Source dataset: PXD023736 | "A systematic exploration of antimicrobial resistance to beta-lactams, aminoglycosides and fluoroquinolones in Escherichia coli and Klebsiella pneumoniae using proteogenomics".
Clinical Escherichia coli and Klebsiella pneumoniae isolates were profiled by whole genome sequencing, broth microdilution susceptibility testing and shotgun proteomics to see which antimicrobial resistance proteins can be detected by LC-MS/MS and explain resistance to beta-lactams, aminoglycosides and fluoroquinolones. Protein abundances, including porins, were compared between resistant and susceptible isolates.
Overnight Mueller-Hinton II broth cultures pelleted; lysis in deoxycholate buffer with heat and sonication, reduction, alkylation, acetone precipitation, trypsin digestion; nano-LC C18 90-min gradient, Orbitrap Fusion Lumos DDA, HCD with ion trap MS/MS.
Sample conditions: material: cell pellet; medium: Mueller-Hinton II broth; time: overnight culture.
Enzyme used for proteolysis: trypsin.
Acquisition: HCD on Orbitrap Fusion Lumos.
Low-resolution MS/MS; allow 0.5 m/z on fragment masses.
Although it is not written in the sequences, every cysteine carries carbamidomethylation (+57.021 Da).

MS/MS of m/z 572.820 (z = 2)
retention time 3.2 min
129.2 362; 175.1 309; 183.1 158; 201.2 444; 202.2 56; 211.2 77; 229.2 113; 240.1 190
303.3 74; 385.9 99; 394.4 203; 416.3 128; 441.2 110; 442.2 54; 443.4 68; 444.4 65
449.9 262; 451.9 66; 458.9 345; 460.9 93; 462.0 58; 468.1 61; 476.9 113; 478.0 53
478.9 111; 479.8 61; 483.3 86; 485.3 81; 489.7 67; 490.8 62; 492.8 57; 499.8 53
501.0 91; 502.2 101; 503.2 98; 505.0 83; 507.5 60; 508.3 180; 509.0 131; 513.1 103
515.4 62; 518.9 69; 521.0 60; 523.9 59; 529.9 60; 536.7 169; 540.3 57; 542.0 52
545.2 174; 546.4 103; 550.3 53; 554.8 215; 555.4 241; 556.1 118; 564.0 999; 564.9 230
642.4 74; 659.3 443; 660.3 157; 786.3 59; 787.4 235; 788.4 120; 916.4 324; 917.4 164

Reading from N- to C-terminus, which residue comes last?
R, arginine.

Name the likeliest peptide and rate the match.
EVEKNEIKR
Probability: 0.99

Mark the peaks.
175.1 y(1); 201.2 a(2); 211.2 b(2)-H2O; 303.3 y(2); 394.4 y(6)^2; 416.3 y(3); 449.9 y(7)-H2O^2; 458.9 y(7)^2; 468.1 b(4)-H2O; 508.3 y(8)^2; 545.2 y(4); 564.0 precursor-H2O^2; 642.4 y(5)-NH3; 659.3 y(5); 660.3 y(5) 13C; 787.4 y(6); 788.4 y(6) 13C; 916.4 y(7); 917.4 y(7) 13C

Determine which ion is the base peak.
The peak at m/z 564.0 comes from precursor-H2O^2, that is, the whole peptide after loss of water.